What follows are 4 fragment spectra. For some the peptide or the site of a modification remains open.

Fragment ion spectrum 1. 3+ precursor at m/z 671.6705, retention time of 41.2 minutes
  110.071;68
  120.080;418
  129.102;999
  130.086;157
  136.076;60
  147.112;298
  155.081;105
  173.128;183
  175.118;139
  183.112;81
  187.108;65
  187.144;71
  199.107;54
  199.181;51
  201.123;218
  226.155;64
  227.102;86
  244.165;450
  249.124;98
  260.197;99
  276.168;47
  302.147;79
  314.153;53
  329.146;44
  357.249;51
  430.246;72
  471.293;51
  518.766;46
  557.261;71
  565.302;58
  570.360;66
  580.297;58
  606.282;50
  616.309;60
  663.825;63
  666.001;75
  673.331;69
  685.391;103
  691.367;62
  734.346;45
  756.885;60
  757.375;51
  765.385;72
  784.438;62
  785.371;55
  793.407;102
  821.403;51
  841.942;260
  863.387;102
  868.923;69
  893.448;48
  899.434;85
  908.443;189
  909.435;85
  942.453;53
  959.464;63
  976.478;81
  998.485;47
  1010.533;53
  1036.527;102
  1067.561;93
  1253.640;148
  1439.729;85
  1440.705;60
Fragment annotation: 120.080 (F immonium), 129.102 (y(1)-H2O), 130.086 (y(1)-NH3), 147.112 (y(1)), 260.197 (y(2)), 276.168 (b(2)), 518.766 (y(9)^2), 565.302 (y(5)), 606.282 (b(5)), 734.346 (b(6)), 793.407 (y(7)), 863.387 (b(7)), 868.923 (y(15)^2), 908.443 (y(8)), 942.453 (y(16)^2), 959.464 (b(8)-NH3), 976.478 (b(8)), 1036.527 (y(9))
Best hit: KFNSEQEIKDEVSSMLK via the M+1 peak
Confidence in the match: 99%
Modifications: none
Residues whose order the peaks leave open: N3-E5, E11-V12, S13-M15

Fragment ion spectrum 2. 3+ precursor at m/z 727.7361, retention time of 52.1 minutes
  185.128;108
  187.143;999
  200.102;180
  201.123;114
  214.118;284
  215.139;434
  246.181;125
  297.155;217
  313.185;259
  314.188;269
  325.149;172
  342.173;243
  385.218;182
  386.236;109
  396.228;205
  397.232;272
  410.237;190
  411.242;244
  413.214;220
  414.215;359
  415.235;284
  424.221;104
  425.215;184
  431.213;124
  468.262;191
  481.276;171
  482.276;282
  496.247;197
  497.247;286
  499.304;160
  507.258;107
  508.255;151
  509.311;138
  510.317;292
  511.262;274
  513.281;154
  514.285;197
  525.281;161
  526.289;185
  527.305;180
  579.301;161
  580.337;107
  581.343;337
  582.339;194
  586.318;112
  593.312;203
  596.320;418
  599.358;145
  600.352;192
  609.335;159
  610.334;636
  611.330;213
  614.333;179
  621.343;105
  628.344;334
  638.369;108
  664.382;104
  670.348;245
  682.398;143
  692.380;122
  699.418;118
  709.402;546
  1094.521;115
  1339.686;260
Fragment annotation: 187.143 (a(2)), 215.139 (b(2)), 246.181 (y(2)), 431.213 (b(4)), 526.289 (b(5)-H2O), 586.318 (y(10)^2), 670.348 (y(12)^2), 1339.686 (y(12))
Best hit: TITDIIAIPAHINLDFADVK via the M+1 peak
Confidence in the match: 30%

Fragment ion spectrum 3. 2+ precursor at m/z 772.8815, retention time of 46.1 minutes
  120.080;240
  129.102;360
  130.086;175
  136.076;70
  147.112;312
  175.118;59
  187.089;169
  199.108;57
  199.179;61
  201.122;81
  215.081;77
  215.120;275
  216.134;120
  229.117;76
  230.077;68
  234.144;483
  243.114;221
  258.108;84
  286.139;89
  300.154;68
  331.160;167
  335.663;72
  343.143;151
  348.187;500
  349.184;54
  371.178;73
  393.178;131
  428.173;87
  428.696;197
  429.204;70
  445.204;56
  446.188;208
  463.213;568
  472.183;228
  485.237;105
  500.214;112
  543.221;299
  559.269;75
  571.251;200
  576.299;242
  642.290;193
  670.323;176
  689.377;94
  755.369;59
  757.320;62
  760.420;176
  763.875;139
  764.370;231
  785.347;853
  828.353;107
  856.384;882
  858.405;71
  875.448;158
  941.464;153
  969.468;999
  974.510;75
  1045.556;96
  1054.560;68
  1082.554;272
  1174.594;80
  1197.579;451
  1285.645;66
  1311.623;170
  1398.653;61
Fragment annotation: none made
Best hit: none found

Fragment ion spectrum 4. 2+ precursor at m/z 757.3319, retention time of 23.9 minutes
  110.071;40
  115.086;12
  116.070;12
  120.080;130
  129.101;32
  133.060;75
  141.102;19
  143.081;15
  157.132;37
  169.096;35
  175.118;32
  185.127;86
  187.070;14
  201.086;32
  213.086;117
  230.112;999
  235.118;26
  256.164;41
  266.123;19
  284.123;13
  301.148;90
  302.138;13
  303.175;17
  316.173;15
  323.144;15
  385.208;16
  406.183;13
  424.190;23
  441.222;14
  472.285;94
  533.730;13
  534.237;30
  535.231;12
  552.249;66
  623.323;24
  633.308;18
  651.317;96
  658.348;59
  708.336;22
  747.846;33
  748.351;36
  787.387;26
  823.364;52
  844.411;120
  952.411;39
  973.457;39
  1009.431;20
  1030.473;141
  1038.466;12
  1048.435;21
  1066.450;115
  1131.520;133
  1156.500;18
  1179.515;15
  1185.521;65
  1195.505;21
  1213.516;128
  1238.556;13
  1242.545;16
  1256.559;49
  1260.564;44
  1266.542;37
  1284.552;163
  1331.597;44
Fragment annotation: 110.071 (H immonium), 120.080 (F immonium), 133.060 (y(1)), 141.102 (internal AP-CO), 169.096 (internal AP), 187.070 (internal EG), 213.086 (y(2)-NH3), 230.112 (y(2)), 266.123 (b(3)), 284.123 (y(3)-NH3), 301.148 (y(3)), 323.144 (b(4)), 406.183 (b(5)-H2O), 424.190 (b(5)), 533.730 (b(12)^2), 534.237 (b(6)-H2O), 552.249 (b(6)), 623.323 (a(7)), 633.308 (b(7)-H2O), 651.317 (b(7)), 708.336 (b(8)), 823.364 (b(9)), 952.411 (b(10)), 1009.431 (b(11)), 1048.435 (b(12)-H2O), 1066.450 (b(12)), 1185.521 (a(13)), 1195.505 (b(13)-H2O), 1213.516 (b(13)), 1256.559 (a(14)), 1266.542 (b(14)-H2O), 1284.552 (b(14))
Best hit: AGHGTQVGDEGGFAPN
Confidence in the match: 99%
Modifications: none
Cleavage: one end was not made by the enzyme
Residues whose order the peaks leave open: A1-H3

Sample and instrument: Proteolysis was carried out with trypsin. The peptide ions were fragmented by HCD; the mass spectrometer was Orbitrap Exploris 480.